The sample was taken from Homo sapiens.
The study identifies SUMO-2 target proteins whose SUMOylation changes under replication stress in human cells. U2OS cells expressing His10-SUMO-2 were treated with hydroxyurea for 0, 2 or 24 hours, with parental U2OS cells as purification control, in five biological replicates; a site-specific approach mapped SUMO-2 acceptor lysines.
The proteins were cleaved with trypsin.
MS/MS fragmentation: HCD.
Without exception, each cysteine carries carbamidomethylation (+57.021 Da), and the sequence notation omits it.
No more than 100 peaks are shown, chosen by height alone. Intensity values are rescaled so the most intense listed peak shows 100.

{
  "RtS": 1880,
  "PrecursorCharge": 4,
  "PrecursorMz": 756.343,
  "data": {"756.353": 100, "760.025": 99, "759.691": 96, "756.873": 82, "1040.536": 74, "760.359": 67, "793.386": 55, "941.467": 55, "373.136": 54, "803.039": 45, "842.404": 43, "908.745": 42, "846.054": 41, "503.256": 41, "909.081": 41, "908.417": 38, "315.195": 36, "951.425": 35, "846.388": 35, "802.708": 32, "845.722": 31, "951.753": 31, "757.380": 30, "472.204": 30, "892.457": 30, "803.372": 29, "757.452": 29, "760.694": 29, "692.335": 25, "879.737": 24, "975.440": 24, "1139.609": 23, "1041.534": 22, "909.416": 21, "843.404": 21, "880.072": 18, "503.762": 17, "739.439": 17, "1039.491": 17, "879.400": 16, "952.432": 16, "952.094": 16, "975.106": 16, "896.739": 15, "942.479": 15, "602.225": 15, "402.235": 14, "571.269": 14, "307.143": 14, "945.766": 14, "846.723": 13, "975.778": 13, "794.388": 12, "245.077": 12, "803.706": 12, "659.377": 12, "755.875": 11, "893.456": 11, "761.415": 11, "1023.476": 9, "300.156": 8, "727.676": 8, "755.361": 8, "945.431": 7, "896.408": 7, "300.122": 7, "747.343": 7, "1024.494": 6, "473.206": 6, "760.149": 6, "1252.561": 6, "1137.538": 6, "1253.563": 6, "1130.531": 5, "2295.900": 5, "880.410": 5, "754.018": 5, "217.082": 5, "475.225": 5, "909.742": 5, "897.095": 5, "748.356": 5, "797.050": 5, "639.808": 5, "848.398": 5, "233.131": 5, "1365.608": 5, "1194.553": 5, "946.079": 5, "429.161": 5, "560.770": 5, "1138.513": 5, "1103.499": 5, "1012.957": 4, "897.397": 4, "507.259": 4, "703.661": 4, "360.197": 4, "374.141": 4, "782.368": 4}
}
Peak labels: 315.195 y5++; 503.256 y9++; 560.770 y10++; 703.661 y19+++; 759.691 y21+++; 802.708 y22+++; 845.722 y23+++; 879.400 y24+++; 908.417 y25+++; 951.425 y26+++; 975.106 y27+++; 300.156 b3+; 1103.499 y10-NH3+; 1130.531 y21-NH3++; 1194.553 y22-H2O++; 896.408 b9-H2O+; 756.353 parent++++; 429.161 internal PEDS; 503.762 y9++ M+1; 760.025 y21+++ M+1; 760.359 y21+++ M+2; 760.694 y21+++ M+3; 803.039 y22+++ M+1; 803.372 y22+++ M+2; 803.706 y22+++ M+3; 846.054 y23+++ M+1; 846.388 y23+++ M+2; 846.723 y23+++ M+3; 879.737 y24+++ M+1; 880.072 y24+++ M+2; 880.410 y24+++ M+3; 908.745 y25+++ M+1; 909.081 y25+++ M+2; 909.416 y25+++ M+3; 951.753 y26+++ M+1; 952.094 y26+++ M+2; 952.432 y26+++ M+3; 975.440 y27+++ M+1; 975.778 y27+++ M+2
Rank 1: VAESTEEPAGSNRGQYPEDSSSDGLRQR - 90%
Mods: none | Molecular formula: C121H192N40O51 | Theoretical neutral mass: 3021.3660 Da | Source protein: Homocysteine-responsive endoplasmic reticulum-resident ubiquitin-like domain member 1 protein (HERPUD1, Q15011) | Residues: 101-128 | Organism: Homo sapiens | Order not fixed by the main ion series: P8-A9, G10-E18, S20-D23, G24-R28